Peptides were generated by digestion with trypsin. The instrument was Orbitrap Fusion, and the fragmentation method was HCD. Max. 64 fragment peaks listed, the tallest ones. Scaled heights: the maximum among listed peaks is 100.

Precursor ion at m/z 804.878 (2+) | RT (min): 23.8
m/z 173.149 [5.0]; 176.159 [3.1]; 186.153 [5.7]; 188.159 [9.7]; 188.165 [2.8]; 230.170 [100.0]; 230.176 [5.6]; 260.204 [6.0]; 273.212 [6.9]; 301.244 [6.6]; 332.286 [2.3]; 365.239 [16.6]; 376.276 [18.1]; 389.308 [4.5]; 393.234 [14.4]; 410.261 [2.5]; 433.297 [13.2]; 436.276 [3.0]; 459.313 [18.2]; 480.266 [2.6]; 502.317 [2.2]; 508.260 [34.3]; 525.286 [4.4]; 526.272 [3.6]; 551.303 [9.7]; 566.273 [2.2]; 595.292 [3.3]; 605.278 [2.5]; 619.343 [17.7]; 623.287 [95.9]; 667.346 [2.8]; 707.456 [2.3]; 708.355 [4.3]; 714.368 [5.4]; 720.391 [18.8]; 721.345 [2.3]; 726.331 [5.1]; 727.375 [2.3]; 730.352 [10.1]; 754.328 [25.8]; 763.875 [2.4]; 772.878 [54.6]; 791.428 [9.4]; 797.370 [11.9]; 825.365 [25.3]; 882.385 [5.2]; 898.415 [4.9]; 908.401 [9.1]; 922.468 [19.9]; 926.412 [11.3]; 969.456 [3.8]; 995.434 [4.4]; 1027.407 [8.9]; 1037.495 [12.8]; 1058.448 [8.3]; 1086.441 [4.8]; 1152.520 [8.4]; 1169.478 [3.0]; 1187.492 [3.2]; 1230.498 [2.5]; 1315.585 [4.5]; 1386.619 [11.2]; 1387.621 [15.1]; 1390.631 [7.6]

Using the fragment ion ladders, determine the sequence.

Precursor (2+) at m/z 804.878: neutral mass 1607.741 Da.

Beginning at a proton (1.007), read the b ions from the N-terminus:
b1 393.234: +392.227 = Y with the terminal +229.16
b2 508.260: +115.026 = D
b3 623.287: +115.027 = D
b4 754.328: +131.041 = M
b5 825.365: +71.037 = A
b6 926.412: +101.047 = T
b7 1086.441: +160.029 = C(+57.02)
Mass difference, last b ion to MH+ minus H2O: 504.30 = a gap that fits K(+229.16) + M(+15.99) (order open)

Putting the steps together: (+229.16)-YDDMATC(+57.02)(504.30 Da). This is not a full sequence.

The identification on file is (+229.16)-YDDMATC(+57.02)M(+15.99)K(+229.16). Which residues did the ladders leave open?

M(+15.99)K(+229.16) weighs 504.293, for the gap of 504.30.
Total: 1607.740 Da calculated, 1607.741 Da from the precursor.

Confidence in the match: 0.99
Annotated peaks: 230.170 intact tag, 365.239 a1, 376.276 y1, 393.234 b1, 459.313 y2-CH4SO, 480.266 a2, 508.260 b2, 595.292 a3, 605.278 b3-H2O, 619.343 y3-CH4SO, 623.287 b3, 720.391 y4-CH4SO, 726.331 a4, 754.328 b4, 772.878 precursor-CH4SO++, 791.428 y5-CH4SO, 797.370 a5, 825.365 b5, 898.415 a6, 908.401 b6-H2O, 922.468 y6-CH4SO, 926.412 b6, 1037.495 y7-CH4SO, 1058.448 a7, 1086.441 b7, 1152.520 y8-CH4SO, 1169.478 b8-CH4SO